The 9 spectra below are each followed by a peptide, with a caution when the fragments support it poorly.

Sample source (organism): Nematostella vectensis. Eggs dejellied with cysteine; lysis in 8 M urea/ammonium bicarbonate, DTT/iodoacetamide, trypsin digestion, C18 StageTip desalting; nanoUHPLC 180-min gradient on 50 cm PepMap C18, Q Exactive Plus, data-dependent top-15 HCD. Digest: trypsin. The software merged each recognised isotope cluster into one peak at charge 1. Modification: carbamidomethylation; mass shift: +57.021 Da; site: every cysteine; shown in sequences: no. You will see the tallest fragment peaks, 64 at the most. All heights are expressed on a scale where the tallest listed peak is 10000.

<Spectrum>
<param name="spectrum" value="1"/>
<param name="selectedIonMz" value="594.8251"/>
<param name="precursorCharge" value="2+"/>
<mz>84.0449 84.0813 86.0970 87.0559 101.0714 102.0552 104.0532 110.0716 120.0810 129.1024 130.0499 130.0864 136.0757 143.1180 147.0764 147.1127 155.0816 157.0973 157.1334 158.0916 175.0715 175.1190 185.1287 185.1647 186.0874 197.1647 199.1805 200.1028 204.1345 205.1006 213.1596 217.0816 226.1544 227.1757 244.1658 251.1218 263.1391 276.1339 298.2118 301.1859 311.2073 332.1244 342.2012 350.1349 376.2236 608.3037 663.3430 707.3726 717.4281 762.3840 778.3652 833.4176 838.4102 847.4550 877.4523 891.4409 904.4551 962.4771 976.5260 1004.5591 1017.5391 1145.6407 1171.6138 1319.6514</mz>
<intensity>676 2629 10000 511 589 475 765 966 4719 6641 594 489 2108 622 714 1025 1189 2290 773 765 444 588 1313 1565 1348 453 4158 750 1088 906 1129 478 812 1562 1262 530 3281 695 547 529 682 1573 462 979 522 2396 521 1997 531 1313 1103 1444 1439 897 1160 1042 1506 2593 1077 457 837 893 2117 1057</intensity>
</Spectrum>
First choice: LLDSSIDNLAK
Estimated confidence: probable
Explained peaks:
  84.0813 imm(K-NH3)
  86.0970 imm(L/I)
  87.0559 imm(N)
  129.1024 y1-H2O
  130.0864 y1-NH3
  147.1127 y1
  199.1805 a2
  227.1757 b2
  342.2012 b3
  847.4550 y8
  962.4771 y9

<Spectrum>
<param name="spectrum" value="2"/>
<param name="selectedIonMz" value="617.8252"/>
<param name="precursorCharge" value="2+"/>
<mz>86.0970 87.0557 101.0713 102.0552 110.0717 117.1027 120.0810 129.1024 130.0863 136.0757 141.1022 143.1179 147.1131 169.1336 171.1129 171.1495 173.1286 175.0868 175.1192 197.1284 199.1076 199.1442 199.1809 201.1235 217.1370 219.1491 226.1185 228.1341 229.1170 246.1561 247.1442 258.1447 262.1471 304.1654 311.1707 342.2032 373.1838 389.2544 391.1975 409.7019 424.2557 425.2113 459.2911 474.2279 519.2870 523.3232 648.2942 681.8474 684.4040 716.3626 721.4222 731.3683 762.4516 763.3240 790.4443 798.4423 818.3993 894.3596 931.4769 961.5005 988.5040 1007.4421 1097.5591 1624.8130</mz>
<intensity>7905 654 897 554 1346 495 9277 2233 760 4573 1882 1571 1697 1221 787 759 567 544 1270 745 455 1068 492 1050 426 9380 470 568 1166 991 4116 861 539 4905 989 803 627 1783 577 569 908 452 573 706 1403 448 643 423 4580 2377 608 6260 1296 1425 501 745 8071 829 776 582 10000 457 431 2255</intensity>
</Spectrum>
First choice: FVGISPDSSGIR
Estimated confidence: secure
Explained peaks:
  86.0970 imm(L/I)
  120.0810 imm(F)
  143.1179 int(GI-CO)
  171.1129 int(GI)
  173.1286 int(IS-CO)
  175.1192 y1
  201.1235 int(IS)
  219.1491 a2
  247.1442 b2
  258.1447 int(GIS)
  304.1654 b3
  409.7019 y8(2+)
  519.2870 y5
  716.3626 b7
  731.3683 y7
  818.3993 y8
  931.4769 y9
  988.5040 y10

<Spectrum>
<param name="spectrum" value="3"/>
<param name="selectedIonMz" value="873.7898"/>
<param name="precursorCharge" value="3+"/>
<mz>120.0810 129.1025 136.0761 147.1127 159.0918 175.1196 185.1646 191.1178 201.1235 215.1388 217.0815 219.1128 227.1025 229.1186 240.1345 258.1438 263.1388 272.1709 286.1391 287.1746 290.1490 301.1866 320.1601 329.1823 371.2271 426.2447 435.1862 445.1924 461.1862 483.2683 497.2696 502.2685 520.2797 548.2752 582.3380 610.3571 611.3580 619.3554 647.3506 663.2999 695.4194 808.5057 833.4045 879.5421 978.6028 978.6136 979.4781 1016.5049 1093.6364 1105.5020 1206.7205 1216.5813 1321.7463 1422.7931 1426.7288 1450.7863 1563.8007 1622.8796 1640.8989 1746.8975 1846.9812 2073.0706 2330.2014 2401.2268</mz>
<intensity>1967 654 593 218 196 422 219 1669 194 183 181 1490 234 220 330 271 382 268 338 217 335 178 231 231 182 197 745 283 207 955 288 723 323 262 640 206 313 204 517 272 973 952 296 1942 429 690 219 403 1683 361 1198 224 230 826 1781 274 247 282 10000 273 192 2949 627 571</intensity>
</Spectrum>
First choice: AFASGLPEGLLHPIAEGGENLSVGQR
Estimated confidence: probable
Explained peaks:
  120.0810 imm(F)
  175.1196 y1
  191.1178 a2
  219.1128 b2
  240.1345 int(SGL-H2O)
  258.1438 int(SGL)
  290.1490 b3
  329.1823 int(ASGL)
  647.3506 int(PEGLLH)
  1016.5049 y10
  1216.5813 y12
  1426.7288 y14
  1563.8007 y15
  1846.9812 y18
  2073.0706 y20
  2330.2014 y23
  2401.2268 y24

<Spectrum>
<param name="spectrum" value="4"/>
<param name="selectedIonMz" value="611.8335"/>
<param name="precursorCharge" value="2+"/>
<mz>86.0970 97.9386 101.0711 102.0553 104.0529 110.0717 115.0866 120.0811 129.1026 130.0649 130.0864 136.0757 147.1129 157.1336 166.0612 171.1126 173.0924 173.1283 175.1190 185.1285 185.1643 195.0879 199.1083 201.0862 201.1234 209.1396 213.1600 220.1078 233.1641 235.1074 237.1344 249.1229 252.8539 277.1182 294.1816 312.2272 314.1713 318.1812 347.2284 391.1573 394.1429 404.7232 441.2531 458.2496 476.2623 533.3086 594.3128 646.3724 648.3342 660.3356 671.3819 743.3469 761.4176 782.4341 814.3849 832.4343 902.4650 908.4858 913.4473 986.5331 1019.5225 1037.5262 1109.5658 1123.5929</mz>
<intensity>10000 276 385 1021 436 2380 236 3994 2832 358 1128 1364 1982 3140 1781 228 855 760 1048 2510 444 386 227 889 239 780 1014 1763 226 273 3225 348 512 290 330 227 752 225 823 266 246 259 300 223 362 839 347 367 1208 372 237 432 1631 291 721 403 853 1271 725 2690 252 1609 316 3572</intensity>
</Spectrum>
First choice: LAEFIDWSLK at M+1
Estimated confidence: probable
Also possible: VHGFLLDFFK (outside chance)
Explained peaks for the first candidate:
  86.0970 imm(L/I)
  102.0553 imm(E)
  120.0811 imm(F)
  129.1026 y1-H2O
  130.0864 y1-NH3
  147.1129 y1
  157.1336 a2
  173.0924 int(AE-CO)
  173.1283 int(SL-CO)
  185.1285 b2
  201.0862 int(AE)
  201.1234 int(SL)
  249.1229 int(EF-CO)
  277.1182 int(EF)
  314.1713 b3
  347.2284 y3
  533.3086 y4
  648.3342 y5
  761.4176 y6
  908.4858 y7
  1019.5225 y8-H2O
  1037.5262 y8

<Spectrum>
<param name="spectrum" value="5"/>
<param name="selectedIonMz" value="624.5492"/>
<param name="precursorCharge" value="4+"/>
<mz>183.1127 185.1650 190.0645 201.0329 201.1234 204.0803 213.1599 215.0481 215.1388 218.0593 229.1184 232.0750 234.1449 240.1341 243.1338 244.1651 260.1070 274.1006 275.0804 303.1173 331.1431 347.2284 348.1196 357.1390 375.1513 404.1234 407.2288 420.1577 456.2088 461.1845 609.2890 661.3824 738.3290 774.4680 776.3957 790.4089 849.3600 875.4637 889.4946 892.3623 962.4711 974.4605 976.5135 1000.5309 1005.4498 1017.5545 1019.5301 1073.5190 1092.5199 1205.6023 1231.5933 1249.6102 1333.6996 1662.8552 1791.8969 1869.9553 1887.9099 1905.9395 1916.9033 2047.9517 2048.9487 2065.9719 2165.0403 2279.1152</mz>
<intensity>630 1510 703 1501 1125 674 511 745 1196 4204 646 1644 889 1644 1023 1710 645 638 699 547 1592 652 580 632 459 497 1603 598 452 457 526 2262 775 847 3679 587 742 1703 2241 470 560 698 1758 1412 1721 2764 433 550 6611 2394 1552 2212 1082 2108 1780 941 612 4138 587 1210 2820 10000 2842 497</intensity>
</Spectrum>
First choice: GCLVCNEDTIKLPEKESDYPK
Estimated confidence: secure
Explained peaks:
  185.1650 int(LV-CO)
  190.0645 a2
  213.1599 int(LV)
  215.1388 int(TI)
  218.0593 b2
  244.1651 y2
  260.1070 int(VC)
  275.0804 int(CN)
  331.1431 b3
  404.1234 int(CNE)
  407.2288 y3
  609.2890 y5
  738.3290 y6
  1092.5199 y9
  1205.6023 y10
  1333.6996 y11
  1662.8552 y14
  1791.8969 y15
  1905.9395 y16
  2047.9517 y17-H2O
  2048.9487 y17-NH3
  2065.9719 y17
  2165.0403 y18

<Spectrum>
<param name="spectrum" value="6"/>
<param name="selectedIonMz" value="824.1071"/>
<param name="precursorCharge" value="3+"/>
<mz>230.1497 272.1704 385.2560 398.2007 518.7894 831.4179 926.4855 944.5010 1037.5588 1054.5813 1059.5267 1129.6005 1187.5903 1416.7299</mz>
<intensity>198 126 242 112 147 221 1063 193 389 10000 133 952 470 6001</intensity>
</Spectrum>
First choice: FIDNSRKPDPFVKLYIMMGAK
Estimated confidence: uncertain
Explained peaks:
  926.4855 y8
  1037.5588 y9-NH3
  1054.5813 y9
  1416.7299 b12

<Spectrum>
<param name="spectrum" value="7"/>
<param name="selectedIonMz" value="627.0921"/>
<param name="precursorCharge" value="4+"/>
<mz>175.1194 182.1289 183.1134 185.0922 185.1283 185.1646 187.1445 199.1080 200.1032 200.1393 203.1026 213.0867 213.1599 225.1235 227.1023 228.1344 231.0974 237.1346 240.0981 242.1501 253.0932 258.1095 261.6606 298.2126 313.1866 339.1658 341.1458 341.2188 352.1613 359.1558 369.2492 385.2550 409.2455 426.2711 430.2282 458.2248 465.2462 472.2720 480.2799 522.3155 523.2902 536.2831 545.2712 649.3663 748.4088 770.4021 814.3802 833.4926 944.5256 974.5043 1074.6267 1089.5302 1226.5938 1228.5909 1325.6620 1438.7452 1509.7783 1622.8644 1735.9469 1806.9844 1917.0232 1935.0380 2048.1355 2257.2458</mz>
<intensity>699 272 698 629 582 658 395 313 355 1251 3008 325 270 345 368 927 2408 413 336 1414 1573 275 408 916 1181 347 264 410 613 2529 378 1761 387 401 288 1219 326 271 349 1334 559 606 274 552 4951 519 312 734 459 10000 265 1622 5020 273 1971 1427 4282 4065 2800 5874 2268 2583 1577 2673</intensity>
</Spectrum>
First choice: TEQVIQALLALVHDPEPEHPLR
Estimated confidence: secure
Explained peaks:
  175.1194 y1
  185.1283 int(AL)
  185.1646 int(VI-CO)
  199.1080 int(PE-CO)
  200.1032 int(QA)
  200.1393 int(QV-CO)
  203.1026 a2
  213.0867 b2-H2O
  213.1599 int(VI)
  227.1023 int(PE)
  228.1344 int(QV)
  231.0974 b2
  237.1346 int(VH)
  240.0981 int(EQ-H2O)
  242.1501 int(IQ)
  253.0932 int(HD)
  258.1095 int(EQ)
  261.6606 y4(2+)
  298.2126 int(ALL)
  313.1866 int(IQA)
  341.1458 b3-H2O
  341.2188 int(QVI)
  352.1613 int(VHD)
  359.1558 b3
  369.2492 int(ALLA)
  385.2550 y3
  426.2711 int(IQAL)
  430.2282 y7-H2O(2+)
  458.2248 b4
  465.2462 int(LVHD)
  522.3155 y4
  545.2712 y9(2+)
  748.4088 y6
  770.4021 b7
  974.5043 y8
  1089.5302 y9
  1226.5938 y10
  1325.6620 y11
  1438.7452 y12
  1509.7783 y13
  1622.8644 y14
  1735.9469 y15
  1806.9844 y16
  1917.0232 y17-H2O
  1935.0380 y17
  2048.1355 y18
  2257.2458 y20-H2O

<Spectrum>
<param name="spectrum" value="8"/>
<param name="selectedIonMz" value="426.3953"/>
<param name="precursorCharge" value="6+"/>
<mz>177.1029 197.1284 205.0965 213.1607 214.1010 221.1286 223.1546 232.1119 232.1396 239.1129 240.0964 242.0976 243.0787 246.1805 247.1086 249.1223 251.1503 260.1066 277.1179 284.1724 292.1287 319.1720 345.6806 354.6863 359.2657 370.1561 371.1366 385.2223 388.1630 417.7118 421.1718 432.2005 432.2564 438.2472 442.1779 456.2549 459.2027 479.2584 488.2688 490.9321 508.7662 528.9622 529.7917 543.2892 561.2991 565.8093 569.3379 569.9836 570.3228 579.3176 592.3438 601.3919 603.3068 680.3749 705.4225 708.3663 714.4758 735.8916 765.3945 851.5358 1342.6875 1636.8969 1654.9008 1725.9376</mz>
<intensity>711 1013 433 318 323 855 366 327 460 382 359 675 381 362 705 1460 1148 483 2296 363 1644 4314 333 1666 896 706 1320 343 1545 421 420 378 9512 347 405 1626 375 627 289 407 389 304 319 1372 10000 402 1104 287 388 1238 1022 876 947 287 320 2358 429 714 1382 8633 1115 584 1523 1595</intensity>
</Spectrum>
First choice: QMQAQQLAALKEHQEHLIATHK
Estimated confidence: secure
Explained peaks:
  232.1119 a2
  242.0976 b2-H2O
  243.0787 b2-NH3
  260.1066 b2
  284.1724 y2
  370.1561 b3-H2O
  371.1366 b3-NH3
  385.2223 y3
  388.1630 b3
  438.2472 y4-H2O
  442.1779 b4-NH3
  456.2549 y4
  459.2027 b4
  490.9321 y12(3+)
  529.7917 y9-H2O(2+)
  569.3379 y5
  735.8916 y12(2+)
  1342.6875 y11
  1636.8969 y14-H2O
  1654.9008 y14
  1725.9376 y15

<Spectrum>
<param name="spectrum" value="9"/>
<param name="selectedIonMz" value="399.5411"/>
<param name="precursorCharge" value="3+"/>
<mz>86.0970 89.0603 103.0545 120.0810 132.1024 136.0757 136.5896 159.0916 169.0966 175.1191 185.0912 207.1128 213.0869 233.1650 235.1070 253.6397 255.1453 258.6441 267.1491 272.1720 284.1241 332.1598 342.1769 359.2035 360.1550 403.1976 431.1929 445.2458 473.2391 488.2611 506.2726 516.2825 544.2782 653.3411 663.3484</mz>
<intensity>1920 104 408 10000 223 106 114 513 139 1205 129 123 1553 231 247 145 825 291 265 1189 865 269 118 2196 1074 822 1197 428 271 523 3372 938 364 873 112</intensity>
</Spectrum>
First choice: APDFIFFSPR
Estimated confidence: secure
Explained peaks:
  86.0970 imm(L/I)
  120.0810 imm(F)
  136.5896 y2(2+)
  169.0966 b2
  175.1191 y1
  185.0912 int(SP)
  207.1128 int(FS-CO)
  213.0869 int(PD)
  235.1070 int(FS)
  253.6397 y4(2+)
  255.1453 y2-NH3
  272.1720 y2
  284.1241 b3
  332.1598 int(FSP)
  342.1769 y3-NH3
  359.2035 y3
  360.1550 int(PDF)
  403.1976 a4
  431.1929 b4
  473.2391 int(PDFI)
  488.2611 y4-H2O
  506.2726 y4
  516.2825 a5
  544.2782 b5
  653.3411 y5